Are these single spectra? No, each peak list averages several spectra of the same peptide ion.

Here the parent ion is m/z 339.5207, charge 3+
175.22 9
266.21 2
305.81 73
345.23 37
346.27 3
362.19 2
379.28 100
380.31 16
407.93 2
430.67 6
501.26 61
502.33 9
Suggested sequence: (tmt)-DVGHGFR (fairly high, 95%)
PTMs: a TMT 6/10/11-plex tag on the N-terminus; Elemental formula: C42[13C]4H70N13[15N]O12; Share of listed intensity explained: 72%; Backbone bonds with an ion: 4 of 6
What each peak is: y1 (175.22), b1 (345.23), y3 (379.28), y3 isotope (380.31), b3 (501.26), b3 isotope (502.33)

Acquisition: The sample was taken from Zea mays. MS2 fragmentation method: CID. Fragment m/z values are accurate only to about 0.5.